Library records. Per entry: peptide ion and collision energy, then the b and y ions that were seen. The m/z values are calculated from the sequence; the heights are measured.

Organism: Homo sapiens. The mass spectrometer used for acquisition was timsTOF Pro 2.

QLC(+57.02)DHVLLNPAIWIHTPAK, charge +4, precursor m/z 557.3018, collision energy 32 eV
m=315.203 i=0.897 y3
m=327.637 i=0.458 b5(2+)
m=416.250 i=0.551 y4
m=483.282 i=1.000 y8(2+)
m=490.255 i=0.757 b8(2+)
m=547.277 i=0.860 b9(2+)
m=553.309 i=0.860 y5
m=567.327 i=0.748 y10(2+)
m=624.348 i=0.897 y11(2+)
m=631.322 i=0.645 b11(2+)
m=666.393 i=0.748 y6
m=852.473 i=0.439 y7
m=965.557 i=0.570 y8
m=979.503 i=0.458 b8
m=1036.594 i=0.505 y9
m=1093.546 i=0.505 b9
m=1133.647 i=0.224 y10
m=1261.636 i=0.664 b11

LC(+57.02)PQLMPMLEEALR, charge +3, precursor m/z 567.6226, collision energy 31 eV
m=488.283 i=0.586 y4
m=499.233 i=1.000 b4
m=612.317 i=0.140 b5
m=617.325 i=0.387 y5
m=730.409 i=0.347 y6
m=743.358 i=0.480 b6
m=840.411 i=0.513 b7
m=861.450 i=0.420 y7
m=958.503 i=0.300 y8
m=971.451 i=0.440 b8

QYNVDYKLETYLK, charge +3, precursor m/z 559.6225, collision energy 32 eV
m=423.260 i=0.554 y3
m=505.241 i=0.817 b4
m=529.300 i=0.989 y8(2+)
m=586.814 i=0.511 y9(2+)
m=620.267 i=0.247 b5
m=636.348 i=0.355 y10(2+)
m=653.350 i=0.398 y5
m=693.369 i=0.511 y11(2+)
m=766.435 i=1.000 y6
m=774.901 i=0.624 y12(2+)
m=894.529 i=0.559 y7
m=1057.593 i=0.263 y8
m=1172.620 i=0.274 y9

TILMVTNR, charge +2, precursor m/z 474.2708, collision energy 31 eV
m=215.139 i=0.187 b2
m=289.162 i=0.151 y2
m=328.223 i=0.239 b3
m=390.210 i=0.216 y3
m=489.278 i=0.431 y4
m=620.318 i=1.000 y5
m=733.403 i=0.930 y6
m=846.487 i=0.099 y7

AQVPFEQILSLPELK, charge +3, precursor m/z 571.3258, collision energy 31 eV
m=299.171 i=0.344 b3
m=599.376 i=1.000 y5
m=686.408 i=0.389 y6
m=707.403 i=0.839 y12(2+)
m=913.478 i=0.306 b8

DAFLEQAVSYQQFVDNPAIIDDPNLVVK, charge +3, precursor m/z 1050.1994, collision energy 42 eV
m=450.245 i=0.284 y8(2+)
m=669.429 i=0.676 y6
m=704.396 i=1.000 y13(2+)
m=775.362 i=0.284 b7
m=784.456 i=0.088 y7
m=1012.567 i=0.363 y9
m=1293.741 i=0.539 y12
m=1626.780 i=0.480 b14

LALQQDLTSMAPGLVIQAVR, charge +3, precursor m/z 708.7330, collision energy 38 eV
m=274.187 i=0.066 y2
m=293.687 i=0.114 y5(2+)
m=298.213 i=0.042 b3
m=345.224 i=0.137 y3
m=426.271 i=0.087 b4
m=473.283 i=0.282 y4
m=476.801 i=0.151 y9(2+)
m=512.319 i=0.206 y10(2+)
m=554.330 i=0.029 b5
m=586.367 i=0.688 y5
m=669.357 i=0.256 b6
m=685.436 i=0.523 y6
m=782.441 i=0.178 b7
m=798.520 i=0.239 y7
m=855.541 i=0.596 y8
m=883.488 i=0.141 b8
m=952.594 i=1.000 y9
m=970.520 i=0.258 b9
m=970.535 i=0.026 y18(2+)
m=1023.631 i=0.115 y10
m=1101.561 i=0.068 b10
m=1154.671 i=0.024 y11
m=1172.598 i=0.054 b11
m=1241.703 i=0.020 y12
m=1326.672 i=0.014 b13

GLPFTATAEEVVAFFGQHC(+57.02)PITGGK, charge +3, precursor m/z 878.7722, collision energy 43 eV
m=362.203 i=0.450 y4
m=516.282 i=0.565 b5
m=572.340 i=1.000 y6
m=587.319 i=0.328 b6
m=601.293 i=0.809 y11(2+)
m=674.827 i=0.840 y12(2+)
m=710.346 i=0.878 y13(2+)
m=732.371 i=0.595 y7
m=809.414 i=0.710 y15(2+)
m=869.430 i=0.237 y8
m=888.446 i=0.466 b9
m=938.457 i=0.450 y17(2+)
m=973.975 i=0.649 y18(2+)
m=997.488 i=0.168 y9
m=1024.499 i=0.603 y19(2+)
m=1054.510 i=0.527 y10
m=1060.017 i=0.252 y20(2+)
m=1110.541 i=0.901 y21(2+)
m=1116.557 i=0.702 b11
m=1184.076 i=0.427 y22(2+)
m=1201.578 i=0.405 y11
m=1215.626 i=0.305 b12
m=1232.602 i=0.565 y23(2+)
m=1348.647 i=0.351 y12
m=1419.684 i=0.435 y13